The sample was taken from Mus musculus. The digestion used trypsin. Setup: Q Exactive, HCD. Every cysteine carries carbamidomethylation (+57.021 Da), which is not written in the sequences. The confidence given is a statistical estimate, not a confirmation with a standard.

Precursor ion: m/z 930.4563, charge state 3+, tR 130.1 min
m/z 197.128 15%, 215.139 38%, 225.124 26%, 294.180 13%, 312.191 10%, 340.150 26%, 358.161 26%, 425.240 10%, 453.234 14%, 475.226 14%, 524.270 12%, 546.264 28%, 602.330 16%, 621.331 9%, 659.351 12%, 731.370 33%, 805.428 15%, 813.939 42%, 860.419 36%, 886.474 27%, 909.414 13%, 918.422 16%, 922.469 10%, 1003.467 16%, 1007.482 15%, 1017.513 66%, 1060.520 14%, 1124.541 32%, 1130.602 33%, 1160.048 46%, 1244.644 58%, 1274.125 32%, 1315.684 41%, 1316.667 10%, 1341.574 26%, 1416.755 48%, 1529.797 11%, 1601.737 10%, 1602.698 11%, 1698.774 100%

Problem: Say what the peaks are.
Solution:
ion	m/z
a2	215.14
b2-H2O	225.12
b3-H2O	340.15
b3	358.16
b4-H2O	453.23
b5-H2O	524.27
y5	602.33
y6	731.37
y7	860.42
y15-H2O(2+)	909.41
y15(2+)	918.42
y17(2+)	1003.47
y8	1007.48
y19(2+)	1124.54
y20(2+)	1160.05
y22(2+)	1274.13
y11	1341.57
y13	1601.74
y14	1698.77

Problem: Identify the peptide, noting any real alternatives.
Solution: ELDLAELGLHPLFSSCFEEGELQR
Confidence: confident, 99%
Likely interfering peptide: FSPLTANLMNLLAENGR [z=2] - y4 475.23, y5 546.26, y6 659.35, y8 886.47, y9 1017.51, y10 1130.60, y11 1244.64, y12 1315.68